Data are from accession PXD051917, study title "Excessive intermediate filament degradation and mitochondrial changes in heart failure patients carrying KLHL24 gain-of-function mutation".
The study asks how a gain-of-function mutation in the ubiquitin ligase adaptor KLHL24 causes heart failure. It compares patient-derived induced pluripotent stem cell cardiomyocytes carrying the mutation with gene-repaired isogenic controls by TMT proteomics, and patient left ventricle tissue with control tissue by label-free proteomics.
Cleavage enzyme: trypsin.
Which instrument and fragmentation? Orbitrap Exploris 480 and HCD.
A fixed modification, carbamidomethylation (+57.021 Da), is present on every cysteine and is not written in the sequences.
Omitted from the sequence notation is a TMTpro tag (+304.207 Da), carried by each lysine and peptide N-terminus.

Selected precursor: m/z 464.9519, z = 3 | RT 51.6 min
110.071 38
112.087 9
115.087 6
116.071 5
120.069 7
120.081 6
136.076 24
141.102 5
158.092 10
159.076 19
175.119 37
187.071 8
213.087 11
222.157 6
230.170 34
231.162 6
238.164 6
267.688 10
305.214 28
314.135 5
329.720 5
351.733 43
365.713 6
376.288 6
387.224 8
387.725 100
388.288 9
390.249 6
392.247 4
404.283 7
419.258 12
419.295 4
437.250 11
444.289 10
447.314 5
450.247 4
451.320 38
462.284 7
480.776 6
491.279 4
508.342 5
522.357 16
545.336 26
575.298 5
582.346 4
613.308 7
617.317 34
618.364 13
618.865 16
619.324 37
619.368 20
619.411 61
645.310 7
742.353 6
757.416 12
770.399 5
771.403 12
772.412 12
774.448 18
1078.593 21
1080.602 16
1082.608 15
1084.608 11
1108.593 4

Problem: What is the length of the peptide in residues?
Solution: Peptide length = 7 residues.

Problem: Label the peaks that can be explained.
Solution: 112.087: Imm-R-NH3, 231.162: b_1++, 305.214: cleaved tag, 314.135: TPD internal, 387.725: b_4++, 451.320: y_1, 522.357: y_2, 545.336: b_2-NH3, 619.411: y_3, 757.416: b_4-NH3, 774.448: b_4

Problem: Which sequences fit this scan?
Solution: RTPDPAK 0.95